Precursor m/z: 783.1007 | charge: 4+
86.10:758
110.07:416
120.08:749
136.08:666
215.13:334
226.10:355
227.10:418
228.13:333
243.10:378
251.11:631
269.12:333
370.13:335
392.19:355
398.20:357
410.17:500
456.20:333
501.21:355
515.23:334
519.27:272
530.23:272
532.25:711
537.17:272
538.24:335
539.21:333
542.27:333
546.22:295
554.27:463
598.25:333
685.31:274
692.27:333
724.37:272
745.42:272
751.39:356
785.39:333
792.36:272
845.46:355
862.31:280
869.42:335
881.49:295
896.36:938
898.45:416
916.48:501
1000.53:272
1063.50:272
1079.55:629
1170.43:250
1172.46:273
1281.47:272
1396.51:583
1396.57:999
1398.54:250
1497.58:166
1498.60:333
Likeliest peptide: LQLNYLGNYVPNGWTPEGGC(cam)GFC(cam)NQDR
Confidence: very likely
PTMs: carbamidomethylation on C20 and carbamidomethylation on C23 | Formula: C136H197N39O43S2 | Calculated mass: 3128.3869 Da | Precursor mass error: -4.2 ppm | Share of listed intensity explained: 35% | Cleavages seen: 9 of 26 | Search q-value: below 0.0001 | Protein: Multifunctional procollagen lysine hydroxylase and glycosyltransferase LH3 (PLOD3, O60568) | Location: 260-286 | Species: Homo sapiens | Measured neutral mass: 3128.374 Da
Fragment matches:
86.10:758 [imm. L/I]
110.07:416 [unassigned]
120.08:749 [imm. F]
136.08:666 [imm. Y]
215.13:334 [unassigned]
226.10:355 [unassigned]
227.10:418 [unassigned]
228.13:333 [unassigned]
243.10:378 [unassigned]
251.11:631 [unassigned]
269.12:333 [internal PNG]
370.13:335 [unassigned]
392.19:355 [unassigned]
398.20:357 [unassigned]
410.17:500 [unassigned]
456.20:333 [unassigned]
501.21:355 [unassigned]
515.23:334 [unassigned]
519.27:272 [unassigned]
530.23:272 [unassigned]
532.25:711 [y4]
537.17:272 [unassigned]
538.24:335 [unassigned]
539.21:333 [unassigned]
542.27:333 [unassigned]
546.22:295 [unassigned]
554.27:463 [unassigned]
598.25:333 [unassigned]
685.31:274 [unassigned]
692.27:333 [y5]
724.37:272 [unassigned]
745.42:272 [b6]
751.39:356 [unassigned]
785.39:333 [unassigned]
792.36:272 [unassigned]
845.46:355 [unassigned]
862.31:280 [y15-17^2]
869.42:335 [unassigned]
881.49:295 [unassigned]
896.36:938 [y7]
898.45:416 [unassigned]
916.48:501 [b8]
1000.53:272 [unassigned]
1063.50:272 [unassigned]
1079.55:629 [b9]
1170.43:250 [y10]
1172.46:273 [unassigned]
1281.47:272 [y11-18]
1396.51:583 [y12]
1396.57:999 [unassigned]
1398.54:250 [unassigned]
1497.58:166 [y13]
1498.60:333 [unassigned]

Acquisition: Sample organism: Homo sapiens. The peptides result from digestion with trypsin. Instrument used: TripleTOF 5600.